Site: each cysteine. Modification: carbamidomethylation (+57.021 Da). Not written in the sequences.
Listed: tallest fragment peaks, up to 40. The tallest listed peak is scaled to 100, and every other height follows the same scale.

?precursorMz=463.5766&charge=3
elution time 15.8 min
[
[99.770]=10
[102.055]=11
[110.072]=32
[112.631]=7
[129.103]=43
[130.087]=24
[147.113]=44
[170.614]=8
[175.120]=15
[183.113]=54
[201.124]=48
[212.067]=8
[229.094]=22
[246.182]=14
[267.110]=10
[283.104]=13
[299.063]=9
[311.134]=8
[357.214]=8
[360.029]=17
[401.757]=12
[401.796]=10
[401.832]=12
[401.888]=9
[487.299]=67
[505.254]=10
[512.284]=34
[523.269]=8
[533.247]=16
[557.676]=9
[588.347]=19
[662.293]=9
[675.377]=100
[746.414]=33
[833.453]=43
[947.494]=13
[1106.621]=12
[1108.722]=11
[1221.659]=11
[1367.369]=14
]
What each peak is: 175.120 y1 +R, 487.299 y4 +PSK, 588.347 y5 +T, 675.377 y6 +S, 746.414 y7 +A, 833.453 y8 +S, 947.494 y9 +N, 102.055 a1, 201.124 a2, 229.094 int NN
Rank 1: EVVNNSASTPSKR
P(correct): 99%
Modified residues: none | Mass error: +1.7 ppm | Share of listed intensity explained: 43% | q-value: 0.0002 | Order taken from the database: E1-N4, P10-K12

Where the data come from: Sample: Schistosoma mansoni. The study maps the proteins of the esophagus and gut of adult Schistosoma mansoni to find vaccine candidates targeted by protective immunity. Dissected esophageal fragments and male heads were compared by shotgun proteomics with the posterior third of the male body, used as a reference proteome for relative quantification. Sample details: material: esophageal fragment; time: adult, 45 days after mouse infection. Peptides were produced with trypsin as the protease.